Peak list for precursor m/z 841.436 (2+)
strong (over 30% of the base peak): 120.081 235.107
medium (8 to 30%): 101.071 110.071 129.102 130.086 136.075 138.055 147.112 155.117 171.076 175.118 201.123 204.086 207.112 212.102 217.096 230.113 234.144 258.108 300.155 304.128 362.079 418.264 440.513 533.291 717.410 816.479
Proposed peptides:
* FSSTQDTVVALDALSK: 90%
Modifications: none | Molecular formula: C73H120N18O27 | Calculated mass: 1680.8570 Da | Bond coverage: 7 of 15 | Termini: one end was not made by the enzyme | Residues whose order the peaks leave open: F1-S2, S3-V8, A10-L11, A13-L14
Fragment assignments: F immonium = 120.08, b2 = 235.11, a2 = 207.11, y2 = 234.14, b2-H2O = 217.10, y1-H2O = 129.10, y7 = 717.41, int ALD = 300.16, Q immonium = 101.07, y8 = 816.48, y1 = 147.11, int TV = 201.12, y4 = 418.26, int TQ-H2O = 212.10, int TQ = 230.11, y1-NH3 = 130.09, b3-H2O = 304.13, y5 = 533.29

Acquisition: The sample under study is from Rattus norvegicus. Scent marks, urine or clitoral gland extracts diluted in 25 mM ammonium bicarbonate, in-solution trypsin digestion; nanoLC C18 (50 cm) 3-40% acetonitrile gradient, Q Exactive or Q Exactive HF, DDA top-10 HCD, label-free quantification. Sample conditions: method: nanoLC-MS/MS, data-dependent acquisition, label-free. Cleavage enzyme: trypsin.